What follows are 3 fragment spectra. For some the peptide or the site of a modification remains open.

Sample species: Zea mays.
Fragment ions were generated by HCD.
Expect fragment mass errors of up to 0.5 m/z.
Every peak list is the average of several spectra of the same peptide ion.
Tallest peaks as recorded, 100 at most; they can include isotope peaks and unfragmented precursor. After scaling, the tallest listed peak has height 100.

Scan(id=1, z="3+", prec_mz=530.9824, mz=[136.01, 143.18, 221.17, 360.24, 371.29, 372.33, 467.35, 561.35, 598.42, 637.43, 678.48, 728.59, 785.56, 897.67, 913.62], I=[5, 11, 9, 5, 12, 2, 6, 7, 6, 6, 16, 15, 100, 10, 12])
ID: QHLVSIQGLINQLK
Confidence in the match: weak, 60%
Also possible: none of these - weak, 40%
Fragment annotation:
785.56: y7
678.48: b6
728.59: y6
371.29: y3-NH3
913.62: y8
372.33: y3-NH3 iso1

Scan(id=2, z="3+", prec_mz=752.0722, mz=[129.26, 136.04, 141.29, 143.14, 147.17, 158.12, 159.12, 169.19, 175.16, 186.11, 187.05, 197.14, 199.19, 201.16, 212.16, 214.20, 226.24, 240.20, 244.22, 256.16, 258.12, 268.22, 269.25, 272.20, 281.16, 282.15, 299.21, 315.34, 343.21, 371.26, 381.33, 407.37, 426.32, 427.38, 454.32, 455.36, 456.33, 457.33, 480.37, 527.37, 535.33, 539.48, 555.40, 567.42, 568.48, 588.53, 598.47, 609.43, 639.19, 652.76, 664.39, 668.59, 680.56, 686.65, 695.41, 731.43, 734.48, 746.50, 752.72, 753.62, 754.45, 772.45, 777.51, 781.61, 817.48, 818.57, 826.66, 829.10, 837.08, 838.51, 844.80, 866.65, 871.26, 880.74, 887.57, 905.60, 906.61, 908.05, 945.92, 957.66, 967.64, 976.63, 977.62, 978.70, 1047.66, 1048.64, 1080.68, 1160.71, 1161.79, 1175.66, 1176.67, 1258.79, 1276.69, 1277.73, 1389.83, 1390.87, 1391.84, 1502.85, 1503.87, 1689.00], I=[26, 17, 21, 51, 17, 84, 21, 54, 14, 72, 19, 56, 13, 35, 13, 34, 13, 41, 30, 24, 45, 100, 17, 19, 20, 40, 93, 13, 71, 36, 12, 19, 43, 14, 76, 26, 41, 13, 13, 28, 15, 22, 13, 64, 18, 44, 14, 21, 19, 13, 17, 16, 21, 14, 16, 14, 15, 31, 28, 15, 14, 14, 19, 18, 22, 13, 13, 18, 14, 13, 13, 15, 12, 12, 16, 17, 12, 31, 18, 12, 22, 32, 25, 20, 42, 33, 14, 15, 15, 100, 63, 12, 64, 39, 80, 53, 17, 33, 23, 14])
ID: NAIPVAWIITPNFAHGEIYK
Confidence in the match: very strong, 99%
Fragment annotation:
1175.66: y10
299.21: b3
158.12: a2
1389.83: y12
186.11: b2
1276.69: y11
1390.87: y12 iso1
588.53: y10^2
426.32: y11^3
282.15: b3-NH3
1277.73: y11 iso1
1502.85: y13
1503.87: y13 iso1
817.48: y7
159.12: immonium W
609.43: y5
281.16: b3-H2O
639.19: y11^2
136.04: immonium Y
147.17: y1
695.41: y12^2
734.48: b7-H2O
535.33: y4-NH3
1689.00: y14
652.76: y17^3
212.16: y3^2
818.57: y7 iso1
880.74: y15^2

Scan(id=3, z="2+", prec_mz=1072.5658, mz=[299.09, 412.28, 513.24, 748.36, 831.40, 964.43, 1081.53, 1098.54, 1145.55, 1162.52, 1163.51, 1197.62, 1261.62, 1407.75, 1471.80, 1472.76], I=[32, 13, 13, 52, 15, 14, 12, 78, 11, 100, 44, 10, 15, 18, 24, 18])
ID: QIGITC(cam)PIVPGIM(ox)PINNYK
Confidence in the match: strong, 90%
Fragment annotation:
1162.52: y10
748.36: y6
1163.51: y10 iso1
299.09: b3
1471.80: y13
1472.76: y13 iso1
1261.62: y11
964.43: b9-H2O
513.24: b5
412.28: b4
1145.55: y10-NH3